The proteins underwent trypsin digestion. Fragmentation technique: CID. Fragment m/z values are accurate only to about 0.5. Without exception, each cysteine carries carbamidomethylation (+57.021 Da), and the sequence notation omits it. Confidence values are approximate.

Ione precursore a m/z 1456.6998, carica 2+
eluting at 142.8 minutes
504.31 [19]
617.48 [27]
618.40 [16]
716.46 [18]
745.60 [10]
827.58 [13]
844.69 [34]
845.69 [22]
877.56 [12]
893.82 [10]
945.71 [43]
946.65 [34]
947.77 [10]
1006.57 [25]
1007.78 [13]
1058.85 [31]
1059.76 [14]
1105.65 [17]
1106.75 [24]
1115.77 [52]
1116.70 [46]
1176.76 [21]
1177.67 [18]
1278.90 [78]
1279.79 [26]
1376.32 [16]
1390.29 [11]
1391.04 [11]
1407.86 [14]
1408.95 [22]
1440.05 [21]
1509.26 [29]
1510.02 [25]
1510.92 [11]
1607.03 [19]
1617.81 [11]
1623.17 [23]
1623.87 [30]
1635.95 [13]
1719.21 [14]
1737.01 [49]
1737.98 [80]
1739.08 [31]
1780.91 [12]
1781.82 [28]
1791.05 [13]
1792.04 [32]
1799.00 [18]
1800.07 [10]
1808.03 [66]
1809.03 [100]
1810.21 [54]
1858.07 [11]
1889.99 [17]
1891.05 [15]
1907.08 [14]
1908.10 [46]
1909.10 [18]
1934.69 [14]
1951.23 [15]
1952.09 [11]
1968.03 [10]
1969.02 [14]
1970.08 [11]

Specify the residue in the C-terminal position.
Arginine, written R.

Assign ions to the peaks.
y4 504.31
y5 +I 617.48
y6 +V 716.46
y8 +GA 844.69
y9 +T 945.71
y10 +L 1058.85
y11 +G 1115.77
y12 +Y 1278.90
y13 +E 1407.86
y16 +NNT 1737.01
y17 +A 1808.03
y18 +V 1907.08
b8 877.56
b9 +E 1006.57
b10 +V 1105.65
b11 +A 1176.76
b18 1968.03
y8-NH3 827.58
y17-NH3 1791.05
b15-NH3 1617.81
b16-NH3 1780.91
y8 13C 845.69
y10 13C 1059.76
y11 13C 1116.70
b11 13C 1177.67
y12 13C 1279.79
b18 13C 1969.02

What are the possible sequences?
1) VSDFDEALEVANNTEYGLTGAVITNNR | 99%

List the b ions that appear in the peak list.
b8, b9, b10, b11 and b18.

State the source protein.
1-pyrroline-5-carboxylate dehydrogenase 2 (putC, P94391), residues 427 to 453.

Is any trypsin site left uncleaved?
No missed cleavages.

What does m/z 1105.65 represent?
The identity of the m/z 1105.65 peak is b10: the first 10 residues (VSDFDEALEV), charge 1+.